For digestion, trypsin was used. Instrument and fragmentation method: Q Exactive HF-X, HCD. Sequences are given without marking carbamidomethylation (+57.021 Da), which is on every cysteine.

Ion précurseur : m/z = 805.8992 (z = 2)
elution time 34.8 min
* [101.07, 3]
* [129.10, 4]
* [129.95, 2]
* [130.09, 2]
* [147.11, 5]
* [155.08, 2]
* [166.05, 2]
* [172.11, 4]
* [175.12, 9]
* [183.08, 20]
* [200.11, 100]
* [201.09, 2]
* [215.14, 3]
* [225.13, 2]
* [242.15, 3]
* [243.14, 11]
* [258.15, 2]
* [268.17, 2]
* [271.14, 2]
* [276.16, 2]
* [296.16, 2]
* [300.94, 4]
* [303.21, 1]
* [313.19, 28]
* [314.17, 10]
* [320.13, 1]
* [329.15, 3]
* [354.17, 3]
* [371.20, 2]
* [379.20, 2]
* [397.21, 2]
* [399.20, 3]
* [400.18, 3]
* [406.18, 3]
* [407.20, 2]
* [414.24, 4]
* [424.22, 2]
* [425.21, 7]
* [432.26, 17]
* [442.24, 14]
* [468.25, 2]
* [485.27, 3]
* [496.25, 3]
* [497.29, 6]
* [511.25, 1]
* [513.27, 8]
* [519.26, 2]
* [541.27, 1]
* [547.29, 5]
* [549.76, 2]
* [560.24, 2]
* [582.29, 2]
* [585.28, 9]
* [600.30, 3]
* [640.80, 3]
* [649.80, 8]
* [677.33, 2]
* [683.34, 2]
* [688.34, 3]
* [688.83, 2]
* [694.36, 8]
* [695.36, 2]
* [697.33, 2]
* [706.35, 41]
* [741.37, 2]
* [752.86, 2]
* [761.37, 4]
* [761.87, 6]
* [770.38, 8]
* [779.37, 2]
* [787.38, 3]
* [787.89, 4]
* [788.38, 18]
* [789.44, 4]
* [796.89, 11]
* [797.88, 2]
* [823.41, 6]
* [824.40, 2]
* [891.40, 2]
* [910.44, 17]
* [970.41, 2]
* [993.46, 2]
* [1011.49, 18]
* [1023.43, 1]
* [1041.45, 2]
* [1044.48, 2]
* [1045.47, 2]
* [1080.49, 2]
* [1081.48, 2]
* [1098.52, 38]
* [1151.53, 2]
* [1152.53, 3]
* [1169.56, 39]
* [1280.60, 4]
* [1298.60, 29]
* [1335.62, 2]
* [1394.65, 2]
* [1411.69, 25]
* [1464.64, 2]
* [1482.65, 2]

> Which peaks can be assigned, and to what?
y1 = 147.11, y2 = 276.16, y3 = 432.26, y4 = 547.29, y5 = 694.36, y6 = 823.41, y7 = 910.44, y8 = 1011.49, y9 = 1098.52, y9^2 = 549.76, y10 = 1169.56, y10^2 = 585.28, y11 = 1298.60, y11^2 = 649.80, y12 = 1411.69, y12^2 = 706.35, y13^2 = 770.38, b2 = 200.11, b3 = 313.19, b4 = 442.24, b5 = 513.27, b6 = 600.30, y1-18 = 129.10, y1-17 = 130.09, y2-18 = 258.15, y10-17 = 1152.53, y11-18 = 1280.60, y11-18^2 = 640.80, y12-17 = 1394.65, y13-18^2 = 761.37, y13-17^2 = 761.87, b2-17 = 183.08, b3-17 = 296.16, b4-18 = 424.22, b4-17 = 425.21, b5-17 = 496.25, a2 = 172.11, a4 = 414.24, a5 = 485.27, precursor-18^2 = 796.89, internal EA = 201.09, internal LE-28 = 215.14, internal LE-18 = 225.13, internal QL = 242.15, internal LE = 243.14, internal LEA = 314.17, internal QLE = 371.20, imm. Q = 101.07

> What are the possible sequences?
AQLEASTSEFDREK
Posterior probability: 0.99

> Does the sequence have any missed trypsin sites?
1 altogether: after R12.

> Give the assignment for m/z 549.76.
At m/z 549.76 the ion is y9^2, which denotes the last 9 residues (STSEFDREK), charge 2+.

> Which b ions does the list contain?
b2, b3, b4, b5 and b6.